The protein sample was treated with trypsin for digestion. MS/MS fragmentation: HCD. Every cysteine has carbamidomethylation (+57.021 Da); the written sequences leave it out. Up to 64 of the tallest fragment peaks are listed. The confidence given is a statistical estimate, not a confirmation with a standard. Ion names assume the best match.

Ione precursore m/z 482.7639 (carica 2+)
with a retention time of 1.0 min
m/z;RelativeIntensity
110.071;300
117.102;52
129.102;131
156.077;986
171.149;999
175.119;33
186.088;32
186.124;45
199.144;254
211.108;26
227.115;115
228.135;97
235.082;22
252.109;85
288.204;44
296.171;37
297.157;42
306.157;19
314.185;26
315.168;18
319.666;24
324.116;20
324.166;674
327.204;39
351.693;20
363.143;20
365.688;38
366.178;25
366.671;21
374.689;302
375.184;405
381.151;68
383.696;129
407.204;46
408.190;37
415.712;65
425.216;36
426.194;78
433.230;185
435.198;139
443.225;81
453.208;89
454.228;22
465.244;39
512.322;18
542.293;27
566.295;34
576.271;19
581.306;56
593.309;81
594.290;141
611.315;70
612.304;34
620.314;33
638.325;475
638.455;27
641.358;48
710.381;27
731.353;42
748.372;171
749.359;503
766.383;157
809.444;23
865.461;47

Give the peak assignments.
110.071 = imm H, 156.077 = y1, 171.149 = a2, 186.088 = int. QG, 186.124 = int. GK, 199.144 = b2, 227.115 = y2, 228.135 = int. VQ, 297.157 = int. GKE-H2O, 306.157 = y3-H2O, 315.168 = int. GKE, 319.666 = y6^2+, 324.166 = y3, 327.204 = b3, 374.689 = y7-H2O^2+, 375.184 = y7-NH3^2+, 383.696 = y7^2+, 433.230 = y8^2+, 435.198 = y4-H2O, 443.225 = int. QGKE, 453.208 = y4, 512.322 = b5, 581.306 = y5, 620.314 = y6-H2O, 638.325 = y6, 641.358 = b6, 748.372 = y7-H2O, 749.359 = y7-NH3, 766.383 = y7, 809.444 = b8, 865.461 = y8

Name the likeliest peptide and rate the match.
- VVQGKEPAH (99%)

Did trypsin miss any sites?
The count is 1, after K5.

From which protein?
Gelsolin (GSN, P06396), residues 526 to 534; the same sequence is also encoded elsewhere (other genes: 1).